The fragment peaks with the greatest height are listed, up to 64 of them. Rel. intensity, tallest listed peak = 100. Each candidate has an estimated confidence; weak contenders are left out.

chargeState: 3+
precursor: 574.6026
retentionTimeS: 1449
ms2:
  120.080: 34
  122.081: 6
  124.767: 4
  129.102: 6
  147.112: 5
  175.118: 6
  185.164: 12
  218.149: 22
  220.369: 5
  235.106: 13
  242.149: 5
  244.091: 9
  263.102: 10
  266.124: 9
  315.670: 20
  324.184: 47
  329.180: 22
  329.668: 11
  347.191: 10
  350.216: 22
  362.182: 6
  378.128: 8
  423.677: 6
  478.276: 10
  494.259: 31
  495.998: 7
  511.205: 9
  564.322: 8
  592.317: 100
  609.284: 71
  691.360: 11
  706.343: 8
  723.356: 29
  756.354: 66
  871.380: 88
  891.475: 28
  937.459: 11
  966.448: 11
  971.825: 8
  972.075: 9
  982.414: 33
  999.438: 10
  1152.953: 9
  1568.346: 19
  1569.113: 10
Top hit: LVHQNMQDFDFEAK
Estimated probability: 0.99
Modified residues: none
Formula: C76H112N20O24S
Theoretical neutral mass: 1720.7879 Da
Matched intensity: 74%
Bond coverage: 11 of 13
Order not fixed by the main ion series: L1-H3
Annotated peaks:
m/z 120.080: Imm-F
m/z 129.102: y1-H2O
m/z 147.112: y1
m/z 185.164: a2
m/z 218.149: y2
m/z 235.106: internal-DF-CO
m/z 244.091: internal-QD
m/z 263.102: internal-DF
m/z 266.124: internal-HQ
m/z 329.180: y3-H2O
m/z 347.191: y3
m/z 350.216: b3
m/z 362.182: b6(2+)
m/z 378.128: internal-DFD
m/z 478.276: b4
m/z 494.259: y4
m/z 511.205: internal-HQNM
m/z 564.322: a5
m/z 592.317: b5
m/z 609.284: y5
m/z 723.356: b6
m/z 756.354: y6
m/z 871.380: y7
m/z 966.448: b8
m/z 982.414: y8-NH3
m/z 999.438: y8

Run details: The sample derives from Spironucleus salmonicida. Sample details: extract: native anti-HA co-immunoprecipitation eluate. Proteins were cut into peptides with trypsin. The spectra were recorded on Orbitrap Fusion Lumos.